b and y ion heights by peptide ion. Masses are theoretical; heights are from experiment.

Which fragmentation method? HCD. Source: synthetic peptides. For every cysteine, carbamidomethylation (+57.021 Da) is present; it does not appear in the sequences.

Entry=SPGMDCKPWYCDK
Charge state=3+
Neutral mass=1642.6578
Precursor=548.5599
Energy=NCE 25
147.113 3.4 (y1+)
185.092 18.2 (b2+)
242.114 6.8 (b3+)
262.140 2.3 (y2+)
373.154 2.3 (b4+)
388.657 1.1 (b7++)
422.170 2.3 (y3+)
434.687 13.6 (y6++)
488.181 6.8 (b5+)
498.734 1.1 (y7++)
578.749 20.5 (y8++)
585.234 4.5 (y4+)
636.263 23.9 (y9++)
648.212 2.3 (b6+)
701.783 13.6 (y10++)
730.294 100.0 (y11++)
749.283 3.4 (b12++)
771.313 3.4 (y5+)
776.307 3.4 (b7+)
778.820 9.1 (y12++)
868.366 20.5 (y6+)

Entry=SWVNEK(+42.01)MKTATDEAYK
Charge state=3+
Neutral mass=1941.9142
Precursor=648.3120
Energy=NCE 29
147.113 10.0 (y1+)
274.119 83.0 (b2+)
310.176 8.0 (y2+)
373.187 4.0 (b3+)
381.213 5.0 (y3+)
510.256 6.0 (y4+)
513.759 2.0 (y9++)
625.283 1.0 (y5+)
664.332 12.0 (y11++)
717.340 1.0 (b12++)
726.330 5.0 (y6+)
728.853 10.0 (y12++)
785.875 52.0 (y13++)
786.378 50.0 (b6+)
797.368 7.0 (y7+)
835.409 100.0 (y14++)
898.415 13.0 (y8+)
928.448 3.0 (y15++)
1026.510 7.0 (y9+)
1045.514 3.0 (b8+)
1157.551 7.0 (y10+)

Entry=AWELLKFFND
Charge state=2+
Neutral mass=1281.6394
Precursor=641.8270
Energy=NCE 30
134.045 8.0 (y1+)
248.088 19.0 (y2+)
258.124 100.0 (b2+)
387.166 45.0 (b3+)
500.250 18.0 (b4+)
542.225 10.0 (y4+)
670.320 32.0 (y5+)
783.404 30.0 (y6+)
888.498 12.0 (b7+)
896.488 24.0 (y7+)
1025.530 44.0 (y8+)
1035.566 8.0 (b8+)

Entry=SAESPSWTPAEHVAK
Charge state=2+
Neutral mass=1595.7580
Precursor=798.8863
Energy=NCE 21
147.113 4.0 (y1+)
159.076 7.0 (b2+)
218.150 9.0 (y2+)
288.119 12.0 (b3+)
375.151 34.0 (b4+)
472.204 5.0 (b5+)
559.236 5.0 (b6+)
611.814 100.0 (y11++)
655.330 57.0 (y12++)
719.852 28.0 (y13++)
745.315 19.0 (b7+)
751.410 44.0 (y7+)
755.370 4.0 (y14++)
846.363 17.0 (b8+)
852.457 39.0 (y8+)
1038.537 6.0 (y9+)
1125.569 10.0 (y10+)
1222.621 56.0 (y11+)
1280.554 5.0 (b12+)
1309.654 7.0 (y12+)
1379.623 5.0 (b13+)

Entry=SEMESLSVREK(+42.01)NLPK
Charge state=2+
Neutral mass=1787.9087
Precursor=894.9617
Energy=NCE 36
147.113 25.0 (y1+)
217.082 49.0 (b2+)
244.166 100.0 (y2+)
348.122 19.0 (b3+)
357.250 6.0 (y3+)
926.542 5.0 (y7+)
1019.483 5.0 (b9+)
1025.610 3.0 (y8+)
1112.642 21.0 (y9+)
1225.726 14.0 (y10+)
1312.758 26.0 (y11+)
1318.631 3.0 (b11+)
1432.674 34.0 (b12+)
1441.801 13.0 (y12+)
1545.758 16.0 (b13+)

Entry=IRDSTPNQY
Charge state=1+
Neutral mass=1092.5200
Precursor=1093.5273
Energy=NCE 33
270.192 20.0 (b2+)
310.140 15.0 (y2+)
385.219 34.0 (b3+)
472.251 19.0 (b4+)
521.235 100.0 (y4+)
573.299 20.0 (b5+)
622.283 9.0 (y5+)
784.395 14.0 (b7+)
912.453 25.0 (b8+)

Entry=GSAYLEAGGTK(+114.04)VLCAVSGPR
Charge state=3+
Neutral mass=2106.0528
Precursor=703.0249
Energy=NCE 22
145.061 3.0 (b2+)
216.098 5.0 (b3+)
272.172 3.0 (y2+)
329.193 17.0 (y3+)
373.684 9.0 (y7++)
379.161 15.0 (b4+)
416.225 23.0 (y4+)
430.226 12.0 (y8++)
479.761 3.0 (y9++)
492.245 19.0 (b5+)
515.294 14.0 (y5+)
575.280 8.0 (b11++)
586.331 17.0 (y6+)
600.830 6.0 (y10++)
621.288 13.0 (b6+)
624.815 10.0 (b12++)
651.353 5.0 (y11++)
679.864 12.0 (y12++)
681.357 9.0 (b13++)
692.325 14.0 (b7+)
708.375 51.0 (y13++)
743.893 58.0 (y14++)
746.361 44.0 (y7+)
749.346 4.0 (b8+)
761.372 6.0 (b14++)
796.891 6.0 (b15++)
806.368 2.0 (b9+)
808.415 100.0 (y15++)
846.425 5.0 (b16++)
859.445 28.0 (y8+)
864.957 81.0 (y16++)
889.941 4.0 (b17++)
907.416 3.0 (b10+)
946.488 33.0 (y17++)
958.514 8.0 (y9+)
982.007 9.0 (y18++)
1149.553 3.0 (b11+)
1248.622 9.0 (b12+)
1361.706 4.0 (b13+)

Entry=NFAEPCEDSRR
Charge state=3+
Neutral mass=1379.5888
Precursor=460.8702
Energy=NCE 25
175.119 3.0 (y1+)
209.630 3.0 (y3++)
262.119 8.0 (b2+)
333.156 3.0 (b3+)
411.680 1.0 (y6++)
418.252 2.0 (y3+)
460.206 49.0 (y7++)
524.727 24.0 (y8++)
560.246 100.0 (y9++)
633.780 10.0 (y10++)

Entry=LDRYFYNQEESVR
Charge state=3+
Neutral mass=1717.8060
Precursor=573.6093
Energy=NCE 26
175.119 16.0 (y1+)
229.118 3.0 (b2+)
274.187 8.0 (y2+)
310.156 1.0 (y5++)
348.179 5.0 (b5++)
361.219 43.0 (y3+)
374.185 8.0 (y6++)
385.219 6.0 (b3+)
429.711 6.0 (b6++)
431.207 8.0 (y7++)
486.732 22.0 (b7++)
490.262 100.0 (y4+)
512.738 3.0 (y8++)
548.283 10.0 (b4+)
550.762 19.0 (b8++)
615.283 7.0 (b9++)
619.305 83.0 (y5+)
695.351 46.0 (b5+)
745.855 3.0 (y11++)
747.363 31.0 (y6+)
803.368 6.0 (y12++)
858.414 35.0 (b6+)
861.406 16.0 (y7+)
972.457 19.0 (b7+)
1024.469 2.0 (y8+)
1100.516 4.0 (b8+)

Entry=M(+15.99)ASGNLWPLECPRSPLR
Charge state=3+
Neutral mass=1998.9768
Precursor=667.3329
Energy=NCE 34
175.119 22.0 (y1+)
219.080 28.0 (b2+)
288.203 2.0 (y2+)
306.112 4.0 (b3+)
363.133 2.0 (b4+)
385.256 2.0 (y3+)
443.240 12.0 (y7++)
472.288 2.0 (y4+)
477.176 1.0 (b5+)
507.761 1.0 (y8++)
564.303 4.0 (y9++)
590.260 3.0 (b6+)
612.830 100.0 (y10++)
705.869 54.0 (y11++)
762.411 19.0 (y12++)
819.433 12.0 (y13++)
847.943 33.0 (y14++)
885.472 4.0 (y7+)
891.459 39.0 (y15++)
926.978 10.0 (y16++)
1224.652 7.0 (y10+)

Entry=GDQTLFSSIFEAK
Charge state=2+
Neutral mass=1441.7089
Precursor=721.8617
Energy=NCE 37
147.113 23.0 (y1+)
173.056 37.0 (b2+)
218.150 58.0 (y2+)
301.114 29.0 (b3+)
347.193 33.0 (y3+)
402.162 34.0 (b4+)
494.261 85.0 (y4+)
515.246 7.0 (b5+)
607.345 18.0 (y5+)
662.314 1.0 (b6+)
694.377 34.0 (y6+)
781.409 71.0 (y7+)
928.477 100.0 (y8+)
1041.562 30.0 (y9+)
1142.609 17.0 (y10+)

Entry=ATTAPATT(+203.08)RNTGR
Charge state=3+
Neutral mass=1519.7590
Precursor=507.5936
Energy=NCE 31
173.092 10.0 (b2+)
540.276 3.0 (y8++)
588.802 100.0 (y9++)
624.321 26.0 (y10++)
674.844 68.0 (y11++)
725.368 4.0 (y12++)

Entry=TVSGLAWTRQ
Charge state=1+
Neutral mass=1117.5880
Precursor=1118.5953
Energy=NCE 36
147.076 38.8 (y1+)
201.123 74.6 (b2+)
303.178 29.9 (y2+)
345.177 49.2 (b4+)
404.225 52.2 (y3+)
458.261 52.2 (b5+)
529.298 46.3 (b6+)
590.305 22.4 (y4+)
661.342 34.3 (y5+)
831.447 17.9 (y7+)
972.526 100.0 (b9+)
1017.548 29.9 (y9+)